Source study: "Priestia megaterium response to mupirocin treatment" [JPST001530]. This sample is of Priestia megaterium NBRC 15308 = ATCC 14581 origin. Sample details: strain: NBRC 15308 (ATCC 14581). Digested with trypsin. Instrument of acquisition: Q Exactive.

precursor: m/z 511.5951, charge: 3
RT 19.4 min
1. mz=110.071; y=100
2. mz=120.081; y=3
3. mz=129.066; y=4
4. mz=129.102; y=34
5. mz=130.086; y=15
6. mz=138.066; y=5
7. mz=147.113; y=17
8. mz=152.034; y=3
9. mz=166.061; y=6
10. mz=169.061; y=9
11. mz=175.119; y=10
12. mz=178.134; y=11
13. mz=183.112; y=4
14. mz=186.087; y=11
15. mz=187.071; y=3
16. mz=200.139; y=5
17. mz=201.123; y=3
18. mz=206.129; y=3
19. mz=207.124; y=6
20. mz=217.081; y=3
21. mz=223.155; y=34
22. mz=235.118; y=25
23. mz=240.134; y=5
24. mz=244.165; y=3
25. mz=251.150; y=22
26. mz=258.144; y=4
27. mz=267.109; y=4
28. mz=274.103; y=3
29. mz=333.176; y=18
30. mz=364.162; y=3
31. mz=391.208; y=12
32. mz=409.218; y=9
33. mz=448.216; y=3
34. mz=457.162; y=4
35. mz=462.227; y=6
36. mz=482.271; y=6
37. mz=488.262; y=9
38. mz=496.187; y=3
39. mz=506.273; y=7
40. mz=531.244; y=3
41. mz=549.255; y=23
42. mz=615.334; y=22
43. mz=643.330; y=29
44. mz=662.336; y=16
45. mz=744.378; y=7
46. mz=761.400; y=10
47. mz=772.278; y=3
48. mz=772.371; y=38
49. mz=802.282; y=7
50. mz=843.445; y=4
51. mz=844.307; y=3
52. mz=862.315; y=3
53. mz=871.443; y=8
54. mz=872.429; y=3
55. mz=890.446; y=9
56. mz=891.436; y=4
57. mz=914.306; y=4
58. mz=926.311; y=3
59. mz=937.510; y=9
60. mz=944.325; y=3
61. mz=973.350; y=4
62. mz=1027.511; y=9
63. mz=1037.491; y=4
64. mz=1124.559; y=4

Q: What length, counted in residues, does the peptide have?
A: It has 14 residues.

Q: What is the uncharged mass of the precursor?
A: That works out to 1531.763 Da: (m/z − 1.00728) × 3.

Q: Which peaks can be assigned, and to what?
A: 147.113 -> y1, 333.176 -> y3, 549.255 -> y5, 662.336 -> y6, 761.400 -> y7, 890.446 -> y8, 1027.511 -> y9, 1124.559 -> y10, 251.150 -> b2, 409.218 -> b4, 506.273 -> b5, 643.330 -> b6, 772.371 -> b7, 871.443 -> b8, 129.102 -> y1-H2O, 130.086 -> y1-NH3, 258.144 -> y2-H2O, 531.244 -> y5-H2O, 744.378 -> y7-NH3, 872.429 -> y8-H2O, 391.208 -> b4-H2O, 488.262 -> b5-H2O, 223.155 -> a2, 615.334 -> a6, 843.445 -> a8, 169.061 -> int. EG-H2O, 183.112 -> int. LS-H2O, 187.071 -> int. EG, 201.123 -> int. LS, 207.124 -> int. PH-CO, 217.081 -> int. SE, 235.118 -> int. PH, 267.109 -> int. HE, 274.103 -> int. SEG, 364.162 -> int. PHE, 110.071 -> Imm-H

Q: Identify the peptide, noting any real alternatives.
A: HIGTPHEVLSEGEK, probability 0.99

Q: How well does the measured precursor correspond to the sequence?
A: The deviation from the calculated m/z of 511.5950 is +0.3 ppm.

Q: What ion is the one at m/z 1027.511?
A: The peak at m/z 1027.511 is assigned to y9, which represents the last 9 residues (HEVLSEGEK), charge 1+.